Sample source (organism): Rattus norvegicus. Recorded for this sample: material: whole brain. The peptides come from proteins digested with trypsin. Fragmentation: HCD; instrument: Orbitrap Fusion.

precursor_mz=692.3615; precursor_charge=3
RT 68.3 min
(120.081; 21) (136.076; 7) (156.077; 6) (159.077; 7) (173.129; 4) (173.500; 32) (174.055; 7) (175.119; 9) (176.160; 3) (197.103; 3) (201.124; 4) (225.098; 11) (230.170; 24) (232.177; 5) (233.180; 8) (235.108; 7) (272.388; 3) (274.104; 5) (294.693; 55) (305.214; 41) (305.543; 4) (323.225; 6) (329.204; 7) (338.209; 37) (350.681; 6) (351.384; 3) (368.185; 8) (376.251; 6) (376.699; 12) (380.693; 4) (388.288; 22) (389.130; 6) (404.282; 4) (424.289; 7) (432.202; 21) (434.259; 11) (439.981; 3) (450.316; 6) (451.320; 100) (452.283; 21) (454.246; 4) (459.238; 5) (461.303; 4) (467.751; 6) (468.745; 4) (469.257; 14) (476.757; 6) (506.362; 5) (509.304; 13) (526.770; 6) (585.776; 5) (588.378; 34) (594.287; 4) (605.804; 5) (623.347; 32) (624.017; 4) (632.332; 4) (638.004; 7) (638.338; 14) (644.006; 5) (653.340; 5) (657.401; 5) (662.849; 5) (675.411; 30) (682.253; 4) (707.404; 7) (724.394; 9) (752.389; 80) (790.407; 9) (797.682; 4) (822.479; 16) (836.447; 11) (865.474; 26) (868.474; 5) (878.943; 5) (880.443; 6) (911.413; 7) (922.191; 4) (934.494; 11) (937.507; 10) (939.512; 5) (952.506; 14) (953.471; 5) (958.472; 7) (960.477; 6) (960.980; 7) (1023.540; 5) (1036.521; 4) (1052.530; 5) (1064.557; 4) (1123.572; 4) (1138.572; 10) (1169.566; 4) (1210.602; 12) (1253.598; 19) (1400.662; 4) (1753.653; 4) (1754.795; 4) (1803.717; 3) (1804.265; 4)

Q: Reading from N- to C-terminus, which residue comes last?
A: The residue is lysine (K).

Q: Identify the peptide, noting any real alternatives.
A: [TMTpro]-FGNELSADDFSHK[TMTpro]
Match probability: 99%

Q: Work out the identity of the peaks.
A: 120.081 -> imm(F), 159.077 -> int. SA, 173.129 -> int. LS-CO, 197.103 -> int. SH-CO, 201.124 -> int. LS, 225.098 -> int. SH, 235.108 -> int. FS, 274.104 -> int. SAD, 294.693 -> y(2)^2, 305.214 -> intact tag, 329.204 -> y(3)-H2O^2, 338.209 -> y(3)^2, 389.130 -> int. SADD, 424.289 -> a(1), 451.320 -> y(1), 452.283 -> b(1), 469.257 -> y(5)^2, 509.304 -> b(2), 526.770 -> y(6)^2, 588.378 -> y(2), 605.804 -> y(8)^2, 623.347 -> b(3), 653.340 -> y(9)-H2O^2, 657.401 -> y(3)-H2O, 675.411 -> y(3), 724.394 -> a(4), 752.389 -> b(4), 822.479 -> y(4), 865.474 -> b(5), 934.494 -> b(6)-H2O, 937.507 -> y(5), 952.506 -> b(6), 1023.540 -> b(7), 1052.530 -> y(6), 1123.572 -> y(7), 1138.572 -> b(8), 1210.602 -> y(8), 1253.598 -> b(9), 1400.662 -> b(10)

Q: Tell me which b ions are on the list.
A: b1, b2, b3, b4, b5, b6, b7, b8, b9 and b10.